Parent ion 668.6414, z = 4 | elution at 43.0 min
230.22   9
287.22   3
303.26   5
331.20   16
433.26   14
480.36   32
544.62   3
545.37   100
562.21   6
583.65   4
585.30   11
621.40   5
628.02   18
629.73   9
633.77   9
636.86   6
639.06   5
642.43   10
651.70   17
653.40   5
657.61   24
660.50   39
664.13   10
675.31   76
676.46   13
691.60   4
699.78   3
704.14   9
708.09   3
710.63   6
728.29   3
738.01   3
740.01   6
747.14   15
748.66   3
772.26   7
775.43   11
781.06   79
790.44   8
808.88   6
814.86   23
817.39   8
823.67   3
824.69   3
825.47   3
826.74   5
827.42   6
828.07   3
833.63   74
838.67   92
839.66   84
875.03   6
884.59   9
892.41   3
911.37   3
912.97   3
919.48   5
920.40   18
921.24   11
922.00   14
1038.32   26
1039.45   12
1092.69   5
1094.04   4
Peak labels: 433.26 is y2; 562.21 is y3; 675.31 is y4; 790.44 is y5; 919.48 is y6; 817.39 is y8++; 545.37 is y8+++; 875.03 is y9++; 781.06 is y15+++; 331.20 is b1; 1038.32 is b8; 585.30 is b10+++; 628.02 is b11+++; 704.14 is b13+++; 747.14 is b14+++; 303.26 is a1; 664.13 is p-H2O++++; 676.46 is y4 iso1; 1039.45 is b8 iso1
Ranking:
* (tmt)-TPNGPNIDK(tmt)K(tmt)EDLEGK(tmt) [0.99]
Precursor error: +0.0 ppm
Bond coverage: 8 of 15
From protein: Heat shock protein 105 kDa (Hsph1, Q61699)
Protein positions: 816-831

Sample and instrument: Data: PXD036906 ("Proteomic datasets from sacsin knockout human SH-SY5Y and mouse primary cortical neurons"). Species: Mus musculus. Cleavage enzyme: trypsin. Precursors were fragmented using CID. Fragment tolerance: 0.5 m/z.